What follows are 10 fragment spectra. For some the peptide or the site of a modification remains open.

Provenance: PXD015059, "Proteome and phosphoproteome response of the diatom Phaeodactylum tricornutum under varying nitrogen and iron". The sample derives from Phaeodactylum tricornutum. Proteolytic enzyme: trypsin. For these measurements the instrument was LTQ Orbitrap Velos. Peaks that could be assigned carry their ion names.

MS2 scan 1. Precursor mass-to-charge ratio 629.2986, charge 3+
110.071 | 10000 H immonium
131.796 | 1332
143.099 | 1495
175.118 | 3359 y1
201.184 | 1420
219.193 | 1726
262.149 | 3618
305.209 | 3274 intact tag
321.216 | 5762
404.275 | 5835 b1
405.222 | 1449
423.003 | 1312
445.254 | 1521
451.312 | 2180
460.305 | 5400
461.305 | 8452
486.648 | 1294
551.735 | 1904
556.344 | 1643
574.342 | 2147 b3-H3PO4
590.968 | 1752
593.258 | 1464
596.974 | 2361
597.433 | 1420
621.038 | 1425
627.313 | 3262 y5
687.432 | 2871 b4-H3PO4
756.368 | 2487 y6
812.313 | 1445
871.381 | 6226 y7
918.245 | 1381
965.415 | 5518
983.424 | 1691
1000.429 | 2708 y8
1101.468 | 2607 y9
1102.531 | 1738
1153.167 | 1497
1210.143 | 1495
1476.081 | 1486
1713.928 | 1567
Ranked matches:
  [iTRAQ8plex]-VTS[Phospho]LTEDESEHVR 70%
  [iTRAQ8plex]-VT[Phospho]SLTEDESEHVR 30%
Protein match: Phosphatase PP2A regulatory subunit A/Splicing factor 3B subunit 1-like HEAT repeat domain-containing protein (PHATRDRAFT_30334, B7GAI2)

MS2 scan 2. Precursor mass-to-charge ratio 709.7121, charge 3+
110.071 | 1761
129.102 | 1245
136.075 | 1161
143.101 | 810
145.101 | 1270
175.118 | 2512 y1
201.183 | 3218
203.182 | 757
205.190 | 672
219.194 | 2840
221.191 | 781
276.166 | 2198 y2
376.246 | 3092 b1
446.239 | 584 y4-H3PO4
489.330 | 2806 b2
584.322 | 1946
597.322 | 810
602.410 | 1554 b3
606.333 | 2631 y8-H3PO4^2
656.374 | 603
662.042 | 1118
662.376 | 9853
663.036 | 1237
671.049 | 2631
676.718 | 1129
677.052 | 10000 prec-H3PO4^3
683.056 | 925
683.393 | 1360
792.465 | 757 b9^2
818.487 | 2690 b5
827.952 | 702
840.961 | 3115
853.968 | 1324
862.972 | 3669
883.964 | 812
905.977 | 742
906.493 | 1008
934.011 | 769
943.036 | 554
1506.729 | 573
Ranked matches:
  [iTRAQ8plex]-ALLTDFGK[iTRAQ8plex]ETS[Phospho]TR 75%
  [iTRAQ8plex]-ALLTDFGK[iTRAQ8plex]ET[Phospho]STR 10%
Protein match: Kinesin light chain (PHATRDRAFT_42809, B7FPM6)

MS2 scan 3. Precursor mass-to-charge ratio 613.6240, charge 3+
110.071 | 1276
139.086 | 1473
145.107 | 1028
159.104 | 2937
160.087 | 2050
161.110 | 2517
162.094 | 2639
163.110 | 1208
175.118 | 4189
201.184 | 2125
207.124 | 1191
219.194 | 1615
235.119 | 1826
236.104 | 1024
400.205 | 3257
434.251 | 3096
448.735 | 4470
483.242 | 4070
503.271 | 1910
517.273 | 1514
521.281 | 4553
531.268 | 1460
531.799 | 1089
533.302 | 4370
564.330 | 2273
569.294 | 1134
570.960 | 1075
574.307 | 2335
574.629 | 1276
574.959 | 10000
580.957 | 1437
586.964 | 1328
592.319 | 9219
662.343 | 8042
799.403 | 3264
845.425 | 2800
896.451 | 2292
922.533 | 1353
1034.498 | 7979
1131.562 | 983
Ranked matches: unknown

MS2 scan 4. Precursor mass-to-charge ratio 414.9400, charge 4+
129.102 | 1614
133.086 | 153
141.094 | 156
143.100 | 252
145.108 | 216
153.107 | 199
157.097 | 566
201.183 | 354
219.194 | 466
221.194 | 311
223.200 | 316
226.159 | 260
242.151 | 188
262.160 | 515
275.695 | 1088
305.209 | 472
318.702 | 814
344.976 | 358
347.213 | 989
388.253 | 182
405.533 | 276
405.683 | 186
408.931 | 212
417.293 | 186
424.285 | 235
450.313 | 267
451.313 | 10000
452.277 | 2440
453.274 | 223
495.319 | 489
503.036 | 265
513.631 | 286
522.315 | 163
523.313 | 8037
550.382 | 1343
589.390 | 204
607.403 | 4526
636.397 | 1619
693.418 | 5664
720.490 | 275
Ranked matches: unassigned

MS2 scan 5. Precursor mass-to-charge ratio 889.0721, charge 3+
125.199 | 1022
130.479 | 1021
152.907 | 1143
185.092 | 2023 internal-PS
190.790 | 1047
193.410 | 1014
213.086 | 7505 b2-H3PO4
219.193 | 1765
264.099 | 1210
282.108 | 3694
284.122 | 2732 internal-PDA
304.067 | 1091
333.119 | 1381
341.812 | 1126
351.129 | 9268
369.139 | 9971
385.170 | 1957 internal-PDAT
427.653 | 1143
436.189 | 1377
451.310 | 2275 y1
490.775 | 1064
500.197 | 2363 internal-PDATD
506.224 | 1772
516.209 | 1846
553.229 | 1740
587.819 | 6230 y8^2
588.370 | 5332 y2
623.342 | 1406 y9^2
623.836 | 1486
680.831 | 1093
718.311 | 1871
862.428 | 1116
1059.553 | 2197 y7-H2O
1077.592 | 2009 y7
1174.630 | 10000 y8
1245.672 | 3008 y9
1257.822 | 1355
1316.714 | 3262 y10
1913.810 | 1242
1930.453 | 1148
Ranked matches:
  [Acetyl]-S[Phospho]TSSFPDATDAFAAPSSTVDHK[iTRAQ8plex] 35%
  [Acetyl]-STSS[Phospho]FPDATDAFAAPSSTVDHK[iTRAQ8plex] 20%
  [Acetyl]-STSSFPDAT[Phospho]DAFAAPSSTVDHK[iTRAQ8plex] 10%
  [Acetyl]-STS[Phospho]SFPDATDAFAAPSSTVDHK[iTRAQ8plex] 10%

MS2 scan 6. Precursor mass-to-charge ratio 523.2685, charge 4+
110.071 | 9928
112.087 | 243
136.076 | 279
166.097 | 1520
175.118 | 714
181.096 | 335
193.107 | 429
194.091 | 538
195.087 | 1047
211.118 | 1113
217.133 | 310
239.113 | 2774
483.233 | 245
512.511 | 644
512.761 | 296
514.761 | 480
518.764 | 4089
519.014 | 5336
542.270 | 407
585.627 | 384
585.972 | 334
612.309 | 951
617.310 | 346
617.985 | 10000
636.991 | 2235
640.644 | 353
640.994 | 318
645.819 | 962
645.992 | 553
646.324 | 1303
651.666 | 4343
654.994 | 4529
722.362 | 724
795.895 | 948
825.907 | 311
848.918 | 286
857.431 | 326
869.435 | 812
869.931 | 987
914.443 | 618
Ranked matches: no confident match

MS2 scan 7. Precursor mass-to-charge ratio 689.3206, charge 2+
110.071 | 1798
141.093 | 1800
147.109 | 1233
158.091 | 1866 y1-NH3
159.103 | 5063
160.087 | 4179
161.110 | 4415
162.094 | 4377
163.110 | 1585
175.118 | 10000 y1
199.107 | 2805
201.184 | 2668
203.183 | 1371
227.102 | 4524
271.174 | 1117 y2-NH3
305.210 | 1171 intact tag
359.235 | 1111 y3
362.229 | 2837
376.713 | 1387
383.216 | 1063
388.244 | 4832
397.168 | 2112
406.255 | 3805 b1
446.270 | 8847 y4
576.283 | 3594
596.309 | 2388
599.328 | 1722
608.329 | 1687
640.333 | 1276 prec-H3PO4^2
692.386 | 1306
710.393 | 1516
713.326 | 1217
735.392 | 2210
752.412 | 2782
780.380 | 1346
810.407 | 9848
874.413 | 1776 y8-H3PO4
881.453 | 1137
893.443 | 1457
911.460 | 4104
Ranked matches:
  [iTRAQ8plex]-TPS[Phospho]M[Oxidation]DSAIR 65%

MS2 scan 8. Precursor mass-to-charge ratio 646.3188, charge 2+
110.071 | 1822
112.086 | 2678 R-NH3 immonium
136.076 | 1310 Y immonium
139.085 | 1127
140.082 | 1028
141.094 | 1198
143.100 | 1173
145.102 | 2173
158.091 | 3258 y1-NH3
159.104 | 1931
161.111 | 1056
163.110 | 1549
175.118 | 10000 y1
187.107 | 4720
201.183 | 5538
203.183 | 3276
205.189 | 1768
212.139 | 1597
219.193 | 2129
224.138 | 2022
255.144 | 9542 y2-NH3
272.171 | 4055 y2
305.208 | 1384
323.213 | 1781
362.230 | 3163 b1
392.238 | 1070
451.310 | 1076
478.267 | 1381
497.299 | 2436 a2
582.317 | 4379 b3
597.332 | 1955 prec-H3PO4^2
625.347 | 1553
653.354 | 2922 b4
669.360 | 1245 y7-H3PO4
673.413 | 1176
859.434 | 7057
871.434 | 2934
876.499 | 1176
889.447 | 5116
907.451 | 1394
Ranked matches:
  [iTRAQ8plex]-GYGAS[Phospho]SLPR 45%
  [iTRAQ8plex]-GYGASS[Phospho]LPR 40%
Protein match: HSF-type DNA-binding domain-containing protein (PTTT1_LOCUS49265, A0A8J9X819)

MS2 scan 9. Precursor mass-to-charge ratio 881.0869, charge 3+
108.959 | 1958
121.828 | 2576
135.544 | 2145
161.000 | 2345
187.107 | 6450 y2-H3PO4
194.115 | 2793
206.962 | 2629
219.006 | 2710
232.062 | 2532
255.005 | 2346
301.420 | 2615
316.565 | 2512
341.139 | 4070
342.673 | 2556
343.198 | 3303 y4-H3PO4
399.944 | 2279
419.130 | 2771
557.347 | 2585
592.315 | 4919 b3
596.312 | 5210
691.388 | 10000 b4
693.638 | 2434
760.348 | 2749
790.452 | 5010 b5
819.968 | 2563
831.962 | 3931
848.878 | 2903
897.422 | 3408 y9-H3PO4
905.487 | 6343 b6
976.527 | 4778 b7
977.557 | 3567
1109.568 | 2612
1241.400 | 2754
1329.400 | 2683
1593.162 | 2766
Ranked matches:
  [iTRAQ8plex]-SEAVVDANTVTPASPNEVDGVS[Phospho]V 80%
  [iTRAQ8plex]-SEAVVDANTVTPAS[Phospho]PNEVDGVSV 5%
Protein match: Uncharacterized protein (PHATRDRAFT_45022, B7FVB5)

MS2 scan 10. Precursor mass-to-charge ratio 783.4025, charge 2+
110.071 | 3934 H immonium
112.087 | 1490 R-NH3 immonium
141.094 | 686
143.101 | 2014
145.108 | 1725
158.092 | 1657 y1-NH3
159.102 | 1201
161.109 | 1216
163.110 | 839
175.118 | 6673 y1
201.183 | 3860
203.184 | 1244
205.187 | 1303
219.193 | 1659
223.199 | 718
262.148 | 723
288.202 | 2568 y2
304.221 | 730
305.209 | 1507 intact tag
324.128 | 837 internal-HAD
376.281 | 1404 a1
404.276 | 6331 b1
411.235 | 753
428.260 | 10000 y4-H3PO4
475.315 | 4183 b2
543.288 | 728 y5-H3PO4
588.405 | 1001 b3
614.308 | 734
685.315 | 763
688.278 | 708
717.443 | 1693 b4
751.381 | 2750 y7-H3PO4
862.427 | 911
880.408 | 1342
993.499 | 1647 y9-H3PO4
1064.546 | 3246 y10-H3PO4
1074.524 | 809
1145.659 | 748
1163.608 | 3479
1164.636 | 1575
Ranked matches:
  [iTRAQ8plex]-VALEHADAS[Phospho]IR 98%
Chemical formula: C57[13C]7H109N19[15N]O23P
Protein match: HEAT repeat-containing protein 1 (PTTT1_LOCUS10351, A0A8J9X163)
Order taken from the database: H5-S9